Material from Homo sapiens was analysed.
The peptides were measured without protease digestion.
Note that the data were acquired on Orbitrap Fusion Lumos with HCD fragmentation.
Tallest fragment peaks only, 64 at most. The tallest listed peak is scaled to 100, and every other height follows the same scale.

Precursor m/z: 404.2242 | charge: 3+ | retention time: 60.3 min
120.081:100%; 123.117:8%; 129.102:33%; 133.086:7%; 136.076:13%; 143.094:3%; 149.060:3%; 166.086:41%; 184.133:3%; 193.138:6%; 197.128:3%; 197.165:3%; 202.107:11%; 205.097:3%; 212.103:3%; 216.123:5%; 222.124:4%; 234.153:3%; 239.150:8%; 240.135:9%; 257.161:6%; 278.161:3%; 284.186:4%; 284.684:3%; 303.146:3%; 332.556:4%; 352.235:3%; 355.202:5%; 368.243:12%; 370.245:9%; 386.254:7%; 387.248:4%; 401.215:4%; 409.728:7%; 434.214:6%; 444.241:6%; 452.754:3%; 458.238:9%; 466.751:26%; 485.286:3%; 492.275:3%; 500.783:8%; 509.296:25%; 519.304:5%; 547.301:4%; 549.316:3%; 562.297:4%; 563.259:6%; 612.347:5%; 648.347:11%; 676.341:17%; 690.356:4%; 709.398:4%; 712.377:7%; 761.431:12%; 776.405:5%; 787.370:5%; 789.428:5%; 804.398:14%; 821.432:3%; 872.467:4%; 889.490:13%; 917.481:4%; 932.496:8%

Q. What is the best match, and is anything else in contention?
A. KQIEYRNLF
Confidence: 99%

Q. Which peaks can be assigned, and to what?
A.
- 120.08: b2-H2O 2+
- 136.08: Y immonium
- 166.09: y1
- 239.15: b2-H2O
- 240.14: b2-NH3
- 257.16: b2
- 352.24: b3-H2O
- 370.25: b3
- 401.22: b6-NH3 2+
- 409.73: b6 2+
- 434.21: int. YRN
- 458.24: b7-NH3 2+
- 466.75: b7 2+
- 547.30: int. YRNL
- 549.32: y4
- 562.30: int. IEYR
- 563.26: int. EYRN
- 712.38: y5
- 932.50: b7

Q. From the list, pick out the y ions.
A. y1, y4 and y5.